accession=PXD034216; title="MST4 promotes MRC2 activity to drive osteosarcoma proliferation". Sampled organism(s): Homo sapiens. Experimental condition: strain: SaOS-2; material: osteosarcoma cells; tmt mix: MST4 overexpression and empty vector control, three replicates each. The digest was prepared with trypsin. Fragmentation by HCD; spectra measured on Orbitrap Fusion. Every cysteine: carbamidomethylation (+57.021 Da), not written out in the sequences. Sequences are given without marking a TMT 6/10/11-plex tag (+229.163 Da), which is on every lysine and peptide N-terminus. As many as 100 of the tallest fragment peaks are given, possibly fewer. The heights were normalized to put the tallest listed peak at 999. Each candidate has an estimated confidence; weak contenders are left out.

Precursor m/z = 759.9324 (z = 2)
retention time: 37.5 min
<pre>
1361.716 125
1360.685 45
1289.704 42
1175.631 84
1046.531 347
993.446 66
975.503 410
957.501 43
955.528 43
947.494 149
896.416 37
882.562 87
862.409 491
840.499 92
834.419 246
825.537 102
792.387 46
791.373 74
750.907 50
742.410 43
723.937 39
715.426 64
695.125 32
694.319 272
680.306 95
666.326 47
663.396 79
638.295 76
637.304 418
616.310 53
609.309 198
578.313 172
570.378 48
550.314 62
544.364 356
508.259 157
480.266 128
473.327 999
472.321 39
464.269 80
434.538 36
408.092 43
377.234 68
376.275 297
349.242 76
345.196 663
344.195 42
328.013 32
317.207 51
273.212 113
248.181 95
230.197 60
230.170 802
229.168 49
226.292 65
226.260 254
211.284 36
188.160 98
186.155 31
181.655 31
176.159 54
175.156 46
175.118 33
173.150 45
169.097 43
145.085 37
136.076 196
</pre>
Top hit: DYEGPAIAPK (confidence 99%)
Modified residues: only the fixed ones; Formula: C64[13C]8H113N13[15N]2O20; Calculated mass: 1517.8495 Da; Intensity explained: 67%; Bond coverage: 9 of 9; Species: Homo sapiens; Precursor neutral mass: 1517.850 Da; Residues whose order the peaks leave open: none
What each peak is: 136.076 -> imm. Y; 169.097 -> int PA; 230.170 -> cleaved tag; 345.196 -> b1; 376.275 -> y1; 473.327 -> y2; 480.266 -> a2; 508.259 -> b2; 544.364 -> y3; 609.309 -> a3; 637.304 -> b3; 666.326 -> a4; 694.319 -> b4; 791.373 -> b5; 825.537 -> y6; 834.419 -> a6; 862.409 -> b6; 882.562 -> y7; 975.503 -> b7; 1046.531 -> b8